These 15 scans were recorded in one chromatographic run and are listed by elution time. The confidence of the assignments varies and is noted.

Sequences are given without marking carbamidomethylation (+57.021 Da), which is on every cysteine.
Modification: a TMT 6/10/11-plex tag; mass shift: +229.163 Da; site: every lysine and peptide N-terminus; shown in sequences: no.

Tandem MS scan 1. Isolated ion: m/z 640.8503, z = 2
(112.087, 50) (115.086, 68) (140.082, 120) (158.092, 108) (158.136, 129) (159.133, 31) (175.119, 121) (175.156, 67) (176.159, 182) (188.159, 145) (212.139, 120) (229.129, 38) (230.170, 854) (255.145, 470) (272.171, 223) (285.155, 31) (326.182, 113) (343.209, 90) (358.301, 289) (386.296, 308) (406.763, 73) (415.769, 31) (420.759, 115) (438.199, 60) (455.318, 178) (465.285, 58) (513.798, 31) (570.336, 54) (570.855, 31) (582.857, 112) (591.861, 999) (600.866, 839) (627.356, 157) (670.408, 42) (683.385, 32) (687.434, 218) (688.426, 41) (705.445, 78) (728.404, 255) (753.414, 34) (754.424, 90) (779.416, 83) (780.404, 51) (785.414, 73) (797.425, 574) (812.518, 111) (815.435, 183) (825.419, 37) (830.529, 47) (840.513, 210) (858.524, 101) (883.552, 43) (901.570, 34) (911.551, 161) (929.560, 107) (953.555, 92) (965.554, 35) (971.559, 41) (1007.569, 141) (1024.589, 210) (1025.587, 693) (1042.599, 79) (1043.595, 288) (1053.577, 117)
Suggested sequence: not identified

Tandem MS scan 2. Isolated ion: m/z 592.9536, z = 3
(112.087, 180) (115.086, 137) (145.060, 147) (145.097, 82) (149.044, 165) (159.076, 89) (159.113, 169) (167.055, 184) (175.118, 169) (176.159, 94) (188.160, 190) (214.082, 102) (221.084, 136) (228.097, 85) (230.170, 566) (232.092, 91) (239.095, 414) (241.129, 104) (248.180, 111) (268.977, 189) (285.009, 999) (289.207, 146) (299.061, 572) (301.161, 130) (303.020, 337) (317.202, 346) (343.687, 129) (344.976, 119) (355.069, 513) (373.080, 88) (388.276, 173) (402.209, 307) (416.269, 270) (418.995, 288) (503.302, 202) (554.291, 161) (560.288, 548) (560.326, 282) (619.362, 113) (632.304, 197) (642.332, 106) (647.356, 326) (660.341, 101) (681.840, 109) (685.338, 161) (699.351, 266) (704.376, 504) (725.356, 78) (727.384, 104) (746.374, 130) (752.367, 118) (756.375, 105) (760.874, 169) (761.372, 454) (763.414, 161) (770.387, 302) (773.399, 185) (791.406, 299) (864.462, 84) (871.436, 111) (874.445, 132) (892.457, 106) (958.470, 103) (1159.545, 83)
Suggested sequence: unidentified

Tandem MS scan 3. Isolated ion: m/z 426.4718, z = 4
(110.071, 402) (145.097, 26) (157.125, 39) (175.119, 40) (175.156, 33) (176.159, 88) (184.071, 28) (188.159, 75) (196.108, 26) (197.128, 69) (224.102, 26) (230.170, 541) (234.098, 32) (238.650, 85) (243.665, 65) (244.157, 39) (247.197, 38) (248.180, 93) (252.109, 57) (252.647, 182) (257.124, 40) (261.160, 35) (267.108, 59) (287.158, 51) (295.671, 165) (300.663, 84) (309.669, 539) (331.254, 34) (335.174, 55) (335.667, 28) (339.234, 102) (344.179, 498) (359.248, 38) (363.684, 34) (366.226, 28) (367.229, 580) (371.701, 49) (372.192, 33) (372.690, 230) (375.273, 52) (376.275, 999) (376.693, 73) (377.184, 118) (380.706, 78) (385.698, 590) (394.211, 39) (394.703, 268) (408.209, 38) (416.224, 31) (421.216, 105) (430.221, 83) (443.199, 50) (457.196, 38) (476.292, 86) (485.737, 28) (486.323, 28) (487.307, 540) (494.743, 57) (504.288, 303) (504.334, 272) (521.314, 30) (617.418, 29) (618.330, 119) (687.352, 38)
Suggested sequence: HHNS[Phospho]TAELQK (probable, 90%) or HHNST[Phospho]AELQK (unlikely, 10%)
Marked peaks, assuming the first:
(110.071, 402)(H immonium) (145.097, 26)(none) (157.125, 39)(none) (175.119, 40)(none) (175.156, 33)(none) (176.159, 88)(none) (184.071, 28)(none) (188.159, 75)(none) (196.108, 26)(none) (197.128, 69)(none) (224.102, 26)(none) (230.170, 541)(cleaved tag) (234.098, 32)(none) (238.650, 85)(none) (243.665, 65)(none) (244.157, 39)(y2-17^2) (247.197, 38)(none) (248.180, 93)(none) (252.109, 57)(internal HN) (252.647, 182)(b2^2) (257.124, 40)(none) (261.160, 35)(none) (267.108, 59)(none) (287.158, 51)(none) (295.671, 165)(none) (300.663, 84)(b3-18^2) (309.669, 539)(b3^2) (331.254, 34)(none) (335.174, 55)(none) (335.667, 28)(none) (339.234, 102)(a1) (344.179, 498)(b4-98^2) (359.248, 38)(y1-17) (363.684, 34)(none) (366.226, 28)(none) (367.229, 580)(b1) (371.701, 49)(none) (372.192, 33)(none) (372.690, 230)(none) (375.273, 52)(none) (376.275, 999)(y1) (376.693, 73)(none) (377.184, 118)(none) (380.706, 78)(none) (385.698, 590)(none) (394.211, 39)(none) (394.703, 268)(b5-98^2) (408.209, 38)(none) (416.224, 31)(none) (421.216, 105)(none) (430.221, 83)(b6-98^2) (443.199, 50)(b9^3) (457.196, 38)(none) (476.292, 86)(a2) (485.737, 28)(none) (486.323, 28)(y2-18) (487.307, 540)(y2-17) (494.743, 57)(b7-98^2) (504.288, 303)(b2) (504.334, 272)(y2) (521.314, 30)(none) (617.418, 29)(y3) (618.330, 119)(b3) (687.352, 38)(b4-98)

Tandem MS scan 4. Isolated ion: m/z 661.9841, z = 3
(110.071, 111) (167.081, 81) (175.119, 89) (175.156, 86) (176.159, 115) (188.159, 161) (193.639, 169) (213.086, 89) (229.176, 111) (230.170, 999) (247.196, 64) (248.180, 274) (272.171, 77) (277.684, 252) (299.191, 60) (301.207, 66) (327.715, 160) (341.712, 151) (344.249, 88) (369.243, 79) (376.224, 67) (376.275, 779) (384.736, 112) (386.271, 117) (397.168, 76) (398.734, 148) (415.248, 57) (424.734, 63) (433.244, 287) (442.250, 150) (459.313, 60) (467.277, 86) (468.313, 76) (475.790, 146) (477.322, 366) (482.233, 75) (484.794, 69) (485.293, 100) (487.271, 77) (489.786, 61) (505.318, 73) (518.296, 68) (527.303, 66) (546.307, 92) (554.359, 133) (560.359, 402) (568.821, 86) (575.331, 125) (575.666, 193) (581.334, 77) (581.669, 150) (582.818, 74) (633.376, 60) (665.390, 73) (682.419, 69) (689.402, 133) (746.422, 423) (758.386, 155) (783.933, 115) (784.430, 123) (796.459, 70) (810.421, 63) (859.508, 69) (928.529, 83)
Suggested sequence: RVS[Phospho]QNS[Phospho]LGEM[Oxidation]TK (probable, 95%)
Marked peaks:
(110.071, 111)(none) (167.081, 81)(none) (175.119, 89)(none) (175.156, 86)(none) (176.159, 115)(none) (188.159, 161)(none) (193.639, 169)(b1^2) (213.086, 89)(none) (229.176, 111)(none) (230.170, 999)(cleaved tag) (247.196, 64)(none) (248.180, 274)(none) (272.171, 77)(none) (277.684, 252)(b3-98^2) (299.191, 60)(none) (301.207, 66)(none) (327.715, 160)(none) (341.712, 151)(b4-98^2) (344.249, 88)(none) (369.243, 79)(none) (376.224, 67)(none) (376.275, 779)(y1) (384.736, 112)(none) (386.271, 117)(b1) (397.168, 76)(none) (398.734, 148)(b5-98^2) (415.248, 57)(none) (424.734, 63)(none) (433.244, 287)(none) (442.250, 150)(none) (459.313, 60)(y2-18) (467.277, 86)(none) (468.313, 76)(b2-17) (475.790, 146)(none) (477.322, 366)(y2) (482.233, 75)(b6-98^2) (484.794, 69)(none) (485.293, 100)(none) (487.271, 77)(none) (489.786, 61)(none) (505.318, 73)(none) (518.296, 68)(none) (527.303, 66)(none) (546.307, 92)(none) (554.359, 133)(b3-98) (560.359, 402)(y3-64) (568.821, 86)(none) (575.331, 125)(none) (575.666, 193)(none) (581.334, 77)(none) (581.669, 150)(none) (582.818, 74)(none) (633.376, 60)(none) (665.390, 73)(none) (682.419, 69)(b4-98) (689.402, 133)(y4-64) (746.422, 423)(y5-64) (758.386, 155)(none) (783.933, 115)(none) (784.430, 123)(none) (796.459, 70)(b5-98) (810.421, 63)(y5) (859.508, 69)(y6-64) (928.529, 83)(none)

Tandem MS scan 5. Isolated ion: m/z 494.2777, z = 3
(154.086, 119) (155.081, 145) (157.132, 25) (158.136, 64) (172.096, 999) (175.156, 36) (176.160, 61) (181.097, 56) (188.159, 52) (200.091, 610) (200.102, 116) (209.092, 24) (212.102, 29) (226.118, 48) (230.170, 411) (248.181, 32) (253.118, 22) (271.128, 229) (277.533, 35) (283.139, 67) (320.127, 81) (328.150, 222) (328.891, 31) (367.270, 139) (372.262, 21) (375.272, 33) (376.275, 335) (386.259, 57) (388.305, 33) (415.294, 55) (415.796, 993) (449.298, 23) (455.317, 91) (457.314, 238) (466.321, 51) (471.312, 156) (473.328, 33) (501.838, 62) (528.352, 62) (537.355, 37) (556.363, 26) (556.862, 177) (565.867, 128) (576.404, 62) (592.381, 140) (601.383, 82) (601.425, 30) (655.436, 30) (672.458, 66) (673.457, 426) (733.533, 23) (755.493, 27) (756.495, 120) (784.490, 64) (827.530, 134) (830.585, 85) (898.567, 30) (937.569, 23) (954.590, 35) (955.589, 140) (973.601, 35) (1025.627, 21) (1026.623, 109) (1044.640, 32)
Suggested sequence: unknown

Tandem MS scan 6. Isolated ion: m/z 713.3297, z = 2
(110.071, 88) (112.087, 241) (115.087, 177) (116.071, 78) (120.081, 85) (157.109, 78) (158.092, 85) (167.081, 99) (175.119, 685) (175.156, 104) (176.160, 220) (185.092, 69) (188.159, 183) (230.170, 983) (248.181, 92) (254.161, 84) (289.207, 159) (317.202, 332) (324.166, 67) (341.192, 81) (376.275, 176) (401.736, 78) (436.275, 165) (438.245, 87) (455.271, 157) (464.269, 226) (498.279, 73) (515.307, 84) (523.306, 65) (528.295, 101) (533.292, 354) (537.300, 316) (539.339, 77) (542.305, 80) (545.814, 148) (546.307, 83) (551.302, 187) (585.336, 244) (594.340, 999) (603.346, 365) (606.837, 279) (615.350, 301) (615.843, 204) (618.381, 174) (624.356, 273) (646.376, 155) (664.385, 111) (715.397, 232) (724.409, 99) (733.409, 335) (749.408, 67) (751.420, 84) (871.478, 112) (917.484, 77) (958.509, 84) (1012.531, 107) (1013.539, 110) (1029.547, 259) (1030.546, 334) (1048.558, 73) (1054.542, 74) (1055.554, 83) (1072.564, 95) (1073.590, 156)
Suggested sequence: SFSIS[Phospho]PS[Phospho]RR (confident, 98%)
Marked peaks:
(110.071, 88)(none) (112.087, 241)(R-17 immonium) (115.087, 177)(none) (116.071, 78)(none) (120.081, 85)(F immonium) (157.109, 78)(y1-18) (158.092, 85)(y1-17) (167.081, 99)(none) (175.119, 685)(y1) (175.156, 104)(none) (176.160, 220)(none) (185.092, 69)(none) (188.159, 183)(none) (230.170, 983)(cleaved tag) (248.181, 92)(none) (254.161, 84)(none) (289.207, 159)(a1) (317.202, 332)(b1) (324.166, 67)(none) (341.192, 81)(none) (376.275, 176)(none) (401.736, 78)(none) (436.275, 165)(a2) (438.245, 87)(none) (455.271, 157)(none) (464.269, 226)(b2) (498.279, 73)(none) (515.307, 84)(none) (523.306, 65)(a3) (528.295, 101)(none) (533.292, 354)(b3-18) (537.300, 316)(none) (539.339, 77)(none) (542.305, 80)(none) (545.814, 148)(none) (546.307, 83)(none) (551.302, 187)(b3) (585.336, 244)(none) (594.340, 999)(none) (603.346, 365)(none) (606.837, 279)(none) (615.350, 301)(none) (615.843, 204)(none) (618.381, 174)(none) (624.356, 273)(none) (646.376, 155)(b4-18) (664.385, 111)(b4) (715.397, 232)(none) (724.409, 99)(none) (733.409, 335)(b5-98) (749.408, 67)(none) (751.420, 84)(none) (871.478, 112)(none) (917.484, 77)(none) (958.509, 84)(none) (1012.531, 107)(none) (1013.539, 110)(none) (1029.547, 259)(none) (1030.546, 334)(none) (1048.558, 73)(none) (1054.542, 74)(none) (1055.554, 83)(none) (1072.564, 95)(none) (1073.590, 156)(none)

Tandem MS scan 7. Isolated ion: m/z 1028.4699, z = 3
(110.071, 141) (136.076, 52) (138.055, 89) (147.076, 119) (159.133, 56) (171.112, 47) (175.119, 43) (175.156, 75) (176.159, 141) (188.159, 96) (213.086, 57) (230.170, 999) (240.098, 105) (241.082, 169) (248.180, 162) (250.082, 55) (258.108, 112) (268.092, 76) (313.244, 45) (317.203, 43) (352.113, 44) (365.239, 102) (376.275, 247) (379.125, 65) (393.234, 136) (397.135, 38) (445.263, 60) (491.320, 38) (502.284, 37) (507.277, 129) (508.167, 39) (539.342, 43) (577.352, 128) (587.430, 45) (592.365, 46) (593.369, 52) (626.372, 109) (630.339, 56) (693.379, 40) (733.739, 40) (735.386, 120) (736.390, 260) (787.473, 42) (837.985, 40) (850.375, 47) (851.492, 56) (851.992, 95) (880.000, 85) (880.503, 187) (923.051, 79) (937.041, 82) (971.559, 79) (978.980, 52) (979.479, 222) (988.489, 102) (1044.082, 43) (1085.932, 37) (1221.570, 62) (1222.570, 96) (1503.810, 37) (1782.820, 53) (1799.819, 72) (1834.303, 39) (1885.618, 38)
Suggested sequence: unknown

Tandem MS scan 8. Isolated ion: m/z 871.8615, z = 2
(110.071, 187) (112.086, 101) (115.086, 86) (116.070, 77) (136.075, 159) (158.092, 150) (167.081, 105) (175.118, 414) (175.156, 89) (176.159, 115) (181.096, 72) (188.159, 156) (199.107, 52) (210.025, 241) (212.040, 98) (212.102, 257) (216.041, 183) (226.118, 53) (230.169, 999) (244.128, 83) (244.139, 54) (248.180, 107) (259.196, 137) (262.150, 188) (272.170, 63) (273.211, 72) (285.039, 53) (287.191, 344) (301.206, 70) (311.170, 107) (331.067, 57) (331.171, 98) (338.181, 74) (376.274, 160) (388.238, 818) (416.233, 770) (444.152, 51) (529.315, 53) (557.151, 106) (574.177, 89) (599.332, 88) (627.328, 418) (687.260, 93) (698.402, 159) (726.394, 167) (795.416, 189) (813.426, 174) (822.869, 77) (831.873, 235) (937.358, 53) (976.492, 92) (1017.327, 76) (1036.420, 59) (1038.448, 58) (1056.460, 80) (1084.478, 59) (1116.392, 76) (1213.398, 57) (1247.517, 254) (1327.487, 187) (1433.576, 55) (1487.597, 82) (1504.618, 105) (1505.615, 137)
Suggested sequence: S[Phospho]RPGEM[Oxidation]TY[Phospho]PGSR (unlikely, 15%) or S[Phospho]RPGEM[Oxidation]T[Phospho]YPGSR (unlikely, 10%) or SRPGEM[Oxidation]T[Phospho]Y[Phospho]PGSR (unlikely, 5%) or S[Phospho]RPGEM[Oxidation]TYPGS[Phospho]R (unlikely, 5%)
Marked peaks, assuming the first:
(110.071, 187)(none) (112.086, 101)(R-17 immonium) (115.086, 86)(none) (116.070, 77)(none) (136.075, 159)(Y immonium) (158.092, 150)(y1-17) (167.081, 105)(none) (175.118, 414)(y1) (175.156, 89)(none) (176.159, 115)(none) (181.096, 72)(none) (188.159, 156)(none) (199.107, 52)(none) (210.025, 241)(none) (212.040, 98)(none) (212.102, 257)(none) (216.041, 183)(Y(ph) immonium) (226.118, 53)(none) (230.169, 999)(cleaved tag) (244.128, 83)(none) (244.139, 54)(y2-18) (248.180, 107)(none) (259.196, 137)(none) (262.150, 188)(y2) (272.170, 63)(none) (273.211, 72)(none) (285.039, 53)(none) (287.191, 344)(none) (301.206, 70)(none) (311.170, 107)(none) (331.067, 57)(none) (331.171, 98)(none) (338.181, 74)(none) (376.274, 160)(none) (388.238, 818)(none) (416.233, 770)(y4) (444.152, 51)(none) (529.315, 53)(none) (557.151, 106)(none) (574.177, 89)(none) (599.332, 88)(none) (627.328, 418)(none) (687.260, 93)(none) (698.402, 159)(none) (726.394, 167)(none) (795.416, 189)(none) (813.426, 174)(none) (822.869, 77)(parent-98^2) (831.873, 235)(none) (937.358, 53)(none) (976.492, 92)(none) (1017.327, 76)(none) (1036.420, 59)(none) (1038.448, 58)(none) (1056.460, 80)(none) (1084.478, 59)(b7) (1116.392, 76)(none) (1213.398, 57)(none) (1247.517, 254)(none) (1327.487, 187)(b8) (1433.576, 55)(none) (1487.597, 82)(none) (1504.618, 105)(none) (1505.615, 137)(none)

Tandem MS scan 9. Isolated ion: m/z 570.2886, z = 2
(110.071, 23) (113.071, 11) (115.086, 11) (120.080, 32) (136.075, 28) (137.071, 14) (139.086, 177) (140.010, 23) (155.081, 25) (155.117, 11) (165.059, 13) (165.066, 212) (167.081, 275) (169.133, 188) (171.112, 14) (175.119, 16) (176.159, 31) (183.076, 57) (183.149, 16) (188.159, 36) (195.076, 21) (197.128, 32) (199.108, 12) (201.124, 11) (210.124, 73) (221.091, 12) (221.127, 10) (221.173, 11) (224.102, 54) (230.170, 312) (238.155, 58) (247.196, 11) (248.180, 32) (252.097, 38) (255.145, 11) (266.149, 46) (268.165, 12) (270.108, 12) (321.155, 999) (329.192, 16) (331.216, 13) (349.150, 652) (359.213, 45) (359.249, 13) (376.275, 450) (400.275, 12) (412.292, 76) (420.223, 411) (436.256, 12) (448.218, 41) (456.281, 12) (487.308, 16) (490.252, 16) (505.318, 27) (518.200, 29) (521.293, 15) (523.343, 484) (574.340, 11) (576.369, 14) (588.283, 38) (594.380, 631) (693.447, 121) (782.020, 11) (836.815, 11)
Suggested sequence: unknown

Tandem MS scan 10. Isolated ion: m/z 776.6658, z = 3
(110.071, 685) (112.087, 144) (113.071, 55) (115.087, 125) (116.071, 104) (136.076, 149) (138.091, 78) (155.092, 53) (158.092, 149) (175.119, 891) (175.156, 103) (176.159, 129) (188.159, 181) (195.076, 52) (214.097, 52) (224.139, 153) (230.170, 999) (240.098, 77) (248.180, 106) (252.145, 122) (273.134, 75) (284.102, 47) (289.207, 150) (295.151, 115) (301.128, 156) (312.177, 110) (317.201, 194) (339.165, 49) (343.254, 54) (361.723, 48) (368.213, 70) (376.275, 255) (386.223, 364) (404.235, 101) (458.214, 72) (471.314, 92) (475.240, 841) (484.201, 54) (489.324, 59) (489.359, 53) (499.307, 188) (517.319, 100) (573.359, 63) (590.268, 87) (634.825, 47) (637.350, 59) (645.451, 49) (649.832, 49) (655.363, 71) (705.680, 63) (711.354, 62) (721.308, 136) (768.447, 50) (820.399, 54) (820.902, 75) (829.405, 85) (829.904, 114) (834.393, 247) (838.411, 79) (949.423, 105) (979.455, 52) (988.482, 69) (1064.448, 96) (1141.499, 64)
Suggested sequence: SSIS[Phospho]S[Phospho]ISGRDDLMDYHR (unlikely, 35%) or SSIS[Phospho]SIS[Phospho]GRDDLMDYHR (unlikely, 25%) or SS[Phospho]IS[Phospho]SISGRDDLMDYHR (unlikely, 10%) or SSISS[Phospho]IS[Phospho]GRDDLMDYHR (unlikely, 10%)
Marked peaks, assuming the first:
(110.071, 685)(H immonium) (112.087, 144)(R-17 immonium) (113.071, 55)(none) (115.087, 125)(none) (116.071, 104)(none) (136.076, 149)(Y immonium) (138.091, 78)(none) (155.092, 53)(none) (158.092, 149)(y1-17) (175.119, 891)(y1) (175.156, 103)(none) (176.159, 129)(none) (188.159, 181)(none) (195.076, 52)(none) (214.097, 52)(none) (224.139, 153)(none) (230.170, 999)(cleaved tag) (240.098, 77)(none) (248.180, 106)(none) (252.145, 122)(none) (273.134, 75)(internal YH-28) (284.102, 47)(none) (289.207, 150)(a1) (295.151, 115)(y2-17) (301.128, 156)(internal YH) (312.177, 110)(y2) (317.201, 194)(b1) (339.165, 49)(none) (343.254, 54)(none) (361.723, 48)(none) (368.213, 70)(none) (376.275, 255)(none) (386.223, 364)(b2-18) (404.235, 101)(b2) (458.214, 72)(y3-17) (471.314, 92)(none) (475.240, 841)(y3) (484.201, 54)(none) (489.324, 59)(a3) (489.359, 53)(none) (499.307, 188)(b3-18) (517.319, 100)(b3) (573.359, 63)(none) (590.268, 87)(y4) (634.825, 47)(none) (637.350, 59)(none) (645.451, 49)(none) (649.832, 49)(none) (655.363, 71)(none) (705.680, 63)(none) (711.354, 62)(none) (721.308, 136)(y5) (768.447, 50)(none) (820.399, 54)(none) (820.902, 75)(none) (829.405, 85)(none) (829.904, 114)(none) (834.393, 247)(y6) (838.411, 79)(none) (949.423, 105)(y7) (979.455, 52)(none) (988.482, 69)(none) (1064.448, 96)(y8) (1141.499, 64)(none)

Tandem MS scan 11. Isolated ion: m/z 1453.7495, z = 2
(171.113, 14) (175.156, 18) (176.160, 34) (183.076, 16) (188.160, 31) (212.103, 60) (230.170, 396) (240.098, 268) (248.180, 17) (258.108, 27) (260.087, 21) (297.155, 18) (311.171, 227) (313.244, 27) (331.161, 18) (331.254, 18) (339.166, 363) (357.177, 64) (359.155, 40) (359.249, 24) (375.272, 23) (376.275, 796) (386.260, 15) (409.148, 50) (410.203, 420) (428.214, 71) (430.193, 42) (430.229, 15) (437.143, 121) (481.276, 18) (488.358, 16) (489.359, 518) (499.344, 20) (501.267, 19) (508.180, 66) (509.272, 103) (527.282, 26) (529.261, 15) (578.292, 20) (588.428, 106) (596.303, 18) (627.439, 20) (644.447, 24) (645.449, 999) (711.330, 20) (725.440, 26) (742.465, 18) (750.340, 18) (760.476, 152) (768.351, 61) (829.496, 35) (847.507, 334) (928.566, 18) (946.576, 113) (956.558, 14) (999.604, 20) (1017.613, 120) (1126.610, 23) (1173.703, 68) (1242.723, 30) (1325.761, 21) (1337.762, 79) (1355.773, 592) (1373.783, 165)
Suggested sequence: none found

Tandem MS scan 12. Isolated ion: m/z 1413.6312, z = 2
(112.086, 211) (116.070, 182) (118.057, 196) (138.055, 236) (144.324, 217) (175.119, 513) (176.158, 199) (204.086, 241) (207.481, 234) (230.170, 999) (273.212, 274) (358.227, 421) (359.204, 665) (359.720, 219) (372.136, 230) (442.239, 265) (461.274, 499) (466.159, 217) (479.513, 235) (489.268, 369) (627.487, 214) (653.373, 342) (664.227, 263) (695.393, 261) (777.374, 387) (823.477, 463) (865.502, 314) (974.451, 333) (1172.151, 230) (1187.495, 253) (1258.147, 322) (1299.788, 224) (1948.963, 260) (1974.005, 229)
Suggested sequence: unknown

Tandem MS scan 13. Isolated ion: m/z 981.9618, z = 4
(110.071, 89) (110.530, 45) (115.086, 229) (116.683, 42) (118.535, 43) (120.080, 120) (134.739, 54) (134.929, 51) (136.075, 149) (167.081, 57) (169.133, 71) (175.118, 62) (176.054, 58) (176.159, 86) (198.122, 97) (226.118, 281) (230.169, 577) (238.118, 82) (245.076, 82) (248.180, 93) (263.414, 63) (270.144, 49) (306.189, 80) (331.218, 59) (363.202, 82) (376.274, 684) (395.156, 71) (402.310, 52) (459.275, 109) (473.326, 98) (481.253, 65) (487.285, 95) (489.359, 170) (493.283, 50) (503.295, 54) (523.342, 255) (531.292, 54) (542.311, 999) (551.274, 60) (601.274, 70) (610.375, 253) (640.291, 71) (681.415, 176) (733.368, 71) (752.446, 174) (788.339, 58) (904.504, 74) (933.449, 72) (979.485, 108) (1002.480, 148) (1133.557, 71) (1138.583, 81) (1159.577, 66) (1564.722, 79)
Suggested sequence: not identified

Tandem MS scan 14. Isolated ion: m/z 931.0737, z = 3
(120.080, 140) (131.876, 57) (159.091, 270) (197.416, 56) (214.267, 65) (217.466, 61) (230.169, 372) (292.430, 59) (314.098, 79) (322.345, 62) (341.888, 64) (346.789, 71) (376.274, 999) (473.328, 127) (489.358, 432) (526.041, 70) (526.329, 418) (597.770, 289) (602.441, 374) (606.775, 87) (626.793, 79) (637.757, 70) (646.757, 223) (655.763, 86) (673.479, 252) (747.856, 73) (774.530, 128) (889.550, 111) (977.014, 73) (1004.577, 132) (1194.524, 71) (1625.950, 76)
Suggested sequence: unidentified

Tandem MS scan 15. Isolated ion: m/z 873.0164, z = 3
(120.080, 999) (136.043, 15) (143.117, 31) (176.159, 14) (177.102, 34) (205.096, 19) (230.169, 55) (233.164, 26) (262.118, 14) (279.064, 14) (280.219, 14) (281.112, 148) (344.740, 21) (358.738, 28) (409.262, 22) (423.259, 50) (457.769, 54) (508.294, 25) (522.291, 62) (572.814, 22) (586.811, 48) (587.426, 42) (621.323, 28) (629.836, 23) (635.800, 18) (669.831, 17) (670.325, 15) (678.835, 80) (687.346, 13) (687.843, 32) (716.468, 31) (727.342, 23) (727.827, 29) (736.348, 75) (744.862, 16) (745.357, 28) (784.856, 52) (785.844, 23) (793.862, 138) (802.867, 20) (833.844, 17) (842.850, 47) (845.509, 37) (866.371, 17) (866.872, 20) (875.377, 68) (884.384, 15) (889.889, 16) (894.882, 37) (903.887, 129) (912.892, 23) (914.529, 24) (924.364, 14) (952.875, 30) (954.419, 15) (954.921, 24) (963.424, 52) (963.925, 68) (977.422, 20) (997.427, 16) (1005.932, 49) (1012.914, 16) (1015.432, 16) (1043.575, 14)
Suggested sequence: unknown

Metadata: The sample comes from Homo sapiens. The enzyme used for digestion was trypsin. MS instrument: Q Exactive.